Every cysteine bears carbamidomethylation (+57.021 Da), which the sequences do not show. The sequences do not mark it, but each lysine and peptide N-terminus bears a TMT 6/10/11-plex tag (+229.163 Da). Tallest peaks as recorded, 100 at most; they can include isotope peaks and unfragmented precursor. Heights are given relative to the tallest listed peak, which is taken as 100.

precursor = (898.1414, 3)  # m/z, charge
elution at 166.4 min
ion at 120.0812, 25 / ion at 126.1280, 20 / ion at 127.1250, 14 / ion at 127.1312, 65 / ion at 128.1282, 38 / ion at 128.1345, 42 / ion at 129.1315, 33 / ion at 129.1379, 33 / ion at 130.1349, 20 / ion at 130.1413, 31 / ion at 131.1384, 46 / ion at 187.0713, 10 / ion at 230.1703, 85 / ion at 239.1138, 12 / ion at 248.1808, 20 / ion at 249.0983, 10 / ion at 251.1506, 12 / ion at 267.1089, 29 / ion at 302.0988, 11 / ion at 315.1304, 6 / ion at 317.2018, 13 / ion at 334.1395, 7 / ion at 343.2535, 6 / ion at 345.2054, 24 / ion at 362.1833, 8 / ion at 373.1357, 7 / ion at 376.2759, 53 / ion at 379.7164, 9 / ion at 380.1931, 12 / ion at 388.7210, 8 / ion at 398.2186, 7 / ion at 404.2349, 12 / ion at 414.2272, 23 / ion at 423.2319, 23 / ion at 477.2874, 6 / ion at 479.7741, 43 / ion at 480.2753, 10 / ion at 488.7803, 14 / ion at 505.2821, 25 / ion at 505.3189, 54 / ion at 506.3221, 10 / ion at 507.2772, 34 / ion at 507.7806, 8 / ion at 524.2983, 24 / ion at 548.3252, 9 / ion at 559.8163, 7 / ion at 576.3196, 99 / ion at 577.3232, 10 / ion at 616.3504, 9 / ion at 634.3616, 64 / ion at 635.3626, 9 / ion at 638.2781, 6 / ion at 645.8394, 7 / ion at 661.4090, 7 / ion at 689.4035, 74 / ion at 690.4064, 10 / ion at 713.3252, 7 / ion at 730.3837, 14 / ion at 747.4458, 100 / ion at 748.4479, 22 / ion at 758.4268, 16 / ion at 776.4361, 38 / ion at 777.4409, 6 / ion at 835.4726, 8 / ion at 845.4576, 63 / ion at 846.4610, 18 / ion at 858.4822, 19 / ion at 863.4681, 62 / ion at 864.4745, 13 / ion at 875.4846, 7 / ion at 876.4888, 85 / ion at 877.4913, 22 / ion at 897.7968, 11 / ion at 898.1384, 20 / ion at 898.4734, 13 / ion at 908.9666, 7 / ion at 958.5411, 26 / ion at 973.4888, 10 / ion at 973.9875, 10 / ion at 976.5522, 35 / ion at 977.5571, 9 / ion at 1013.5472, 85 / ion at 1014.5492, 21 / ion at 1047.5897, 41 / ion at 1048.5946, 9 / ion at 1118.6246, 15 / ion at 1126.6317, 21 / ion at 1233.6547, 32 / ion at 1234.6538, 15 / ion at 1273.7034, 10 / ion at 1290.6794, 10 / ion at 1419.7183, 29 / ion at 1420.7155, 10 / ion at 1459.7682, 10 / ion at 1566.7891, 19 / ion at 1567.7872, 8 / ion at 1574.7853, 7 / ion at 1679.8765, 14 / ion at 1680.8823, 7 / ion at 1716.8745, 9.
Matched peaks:
376.2759,y1
505.3189,y2
634.3616,y3
747.4458,y4
876.4888,y5
1013.5472,y6
507.2772,y6++
1126.6317,y7
1273.7034,y8
1459.7682,y10
730.3837,y10++
1574.7853,y11
1716.8745,y13
317.2018,b1
404.2349,b2
505.2821,b3
576.3196,b4
689.4035,b5
776.4361,b6
863.4681,b7
976.5522,b8
1047.5897,b9
1118.6246,b10
1233.6547,b11
1290.6794,b12
1419.7183,b13
1566.7891,b14
1679.8765,b15
908.9666,b16++
973.4888,b17++
616.3504,y3-H2O
858.4822,y5-H2O
758.4268,b6-H2O
845.4576,b7-H2O
958.5411,b8-H2O
477.2874,a3
548.3252,a4
661.4090,a5
835.4726,a7
898.1384,precursor+++
187.0713,int AD
239.1138,int HE-CO
249.0983,int HE-H2O
251.1506,int LH
267.1089,int HE
302.0988,int DGE
315.1304,int AADG
334.1395,int GEF
362.1833,int LHE-H2O
373.1357,int ADGE
380.1931,int LHE
398.2186,int FLH
120.0812,immonium F
230.1703,tag ion
126.1280,reporter
127.1250,reporter
127.1312,reporter
128.1282,reporter
128.1345,reporter
129.1315,reporter
129.1379,reporter
130.1349,reporter
130.1413,reporter
131.1384,reporter
506.3221,y2 iso1
507.7806,y6++ iso1
577.3232,b4 iso1
635.3626,y3 iso1
690.4064,b5 iso1
748.4479,y4 iso1
777.4409,b6 iso1
846.4610,b7-H2O iso1
864.4745,b7 iso1
877.4913,y5 iso1
898.4734,precursor+++ iso1
973.9875,b17++ iso1
977.5571,b8 iso1
1014.5492,y6 iso1
1048.5946,b9 iso1
1234.6538,b11 iso1
1420.7155,b13 iso1
1567.7872,b14 iso1
1680.8823,b15 iso1
Possible sequences:
#1 SSTAISSIAADGEFLHELEEK | 99%
Modified residues: only the fixed ones; Elemental formula: C112[13C]8H192N26[15N]2O41; Error: +0.6 ppm; Share of listed intensity explained: 89%; Protein: Nuclear pore complex protein Nup155 (NUP155, O75694); Organism: Homo sapiens; Precursor neutral mass: 2691.402 Da

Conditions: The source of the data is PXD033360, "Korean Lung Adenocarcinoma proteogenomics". Organism(s): Homo sapiens. Conditions of this sample: material: lung tissue; clinical group: never-smoker lung adenocarcinoma without EGFR or ALK alteration; extract: tryptic peptides, high-pH reversed-phase fraction, global proteome; fraction: 23. Peptides were generated by digestion with trypsin. The fragmentation method was HCD, and the measurements were made on Q Exactive.